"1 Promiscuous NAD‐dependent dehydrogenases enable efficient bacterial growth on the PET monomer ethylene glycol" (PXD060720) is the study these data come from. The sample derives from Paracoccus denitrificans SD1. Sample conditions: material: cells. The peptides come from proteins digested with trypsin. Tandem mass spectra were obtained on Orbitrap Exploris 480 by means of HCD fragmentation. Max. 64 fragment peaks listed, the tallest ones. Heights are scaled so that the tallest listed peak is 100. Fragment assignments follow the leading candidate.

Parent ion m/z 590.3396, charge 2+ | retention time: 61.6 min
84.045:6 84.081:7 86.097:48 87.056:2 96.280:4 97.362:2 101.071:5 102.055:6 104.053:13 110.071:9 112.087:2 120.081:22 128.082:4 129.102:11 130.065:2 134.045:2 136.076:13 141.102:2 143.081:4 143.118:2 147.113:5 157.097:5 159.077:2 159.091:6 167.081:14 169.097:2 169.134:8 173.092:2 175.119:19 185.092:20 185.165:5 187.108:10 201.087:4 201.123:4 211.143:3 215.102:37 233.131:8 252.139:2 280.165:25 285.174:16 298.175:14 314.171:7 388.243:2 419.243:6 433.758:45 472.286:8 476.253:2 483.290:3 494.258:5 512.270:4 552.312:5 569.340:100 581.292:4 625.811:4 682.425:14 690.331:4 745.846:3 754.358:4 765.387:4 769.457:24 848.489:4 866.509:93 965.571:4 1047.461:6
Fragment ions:
- y1 +R, 175.119
- y4 +PIS, 472.286
- y5 +P, 569.340
- y5^2+, 285.174
- y6 +L, 682.425
- y7 +S, 769.457
- y8 +P, 866.509
- y8^2+, 433.758
- y9 +V, 965.571
- y9^2+, 483.290
- b2 +VD, 215.102
- b3 +V, 314.171
- y5-NH3, 552.312
- a2, 187.108
- int PS-CO, 157.097
- int PS-H2O, 167.081
- int PS, 185.092
- int SL, 201.123
- int LP, 211.143
- int PSL-H2O, 280.165
- int PSL, 298.175
- imm(L/I), 86.097
- imm(R-NH3), 112.087
Hits:
1. VDVPSLPPISR (99%)
Modifications: none | Chemical formula: C53H90N14O16 | Theoretical neutral mass: 1178.6659 Da | Error: -1.1 ppm | Share of listed intensity explained: 71% | Bonds covered: 7 of 10 | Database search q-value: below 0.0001 | Protein match: Amino acid/amide ABC transporter substrate-binding protein, HAAT family (Pden_0026, A1AXZ9) | Position in protein: 36-46 | Taxon: Paracoccus denitrificans | Residues the ladder does not order: V1-D2, P8-S10